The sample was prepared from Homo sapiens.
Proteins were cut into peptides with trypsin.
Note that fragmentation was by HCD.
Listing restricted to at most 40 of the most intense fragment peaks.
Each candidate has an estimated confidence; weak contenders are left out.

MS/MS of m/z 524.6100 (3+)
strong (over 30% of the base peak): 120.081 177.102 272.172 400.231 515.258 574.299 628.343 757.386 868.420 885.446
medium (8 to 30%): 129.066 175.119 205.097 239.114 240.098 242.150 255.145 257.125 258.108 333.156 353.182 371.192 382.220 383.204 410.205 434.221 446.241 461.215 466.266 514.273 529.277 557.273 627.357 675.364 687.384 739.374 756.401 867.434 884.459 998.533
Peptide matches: {"GFQQLLQELN(+0.98)QPR": "secure, 99%"}
Molecular formula: C69H110N20O22; Theoretical neutral mass: 1570.8104 Da; Precursor error: -1.4 ppm; Protein: Plasma serine protease inhibitor (SERPINA5, P05154); Location: 110-122; Residues the ladder does not order: G1-F2
Ion assignments:
175.119 y1
272.172 y2
400.231 y3
515.258 y4
628.343 y5
757.386 y6
885.446 y7
998.533 y8
205.097 b2
333.156 b3
461.215 b4
574.299 b5
687.384 b6
255.145 y2-NH3
382.220 y3-H2O
383.204 y3-NH3
739.374 y6-H2O
867.434 y7-H2O
868.420 y7-NH3
434.221 y7-H2O^2
675.364 y11-H2O^2
557.273 b5-NH3
177.102 a2
240.098 internal QE-H2O
242.150 internal QL
257.125 internal QQ
258.108 internal QE
353.182 internal LQE-H2O
371.192 internal LQE
120.081 imm. F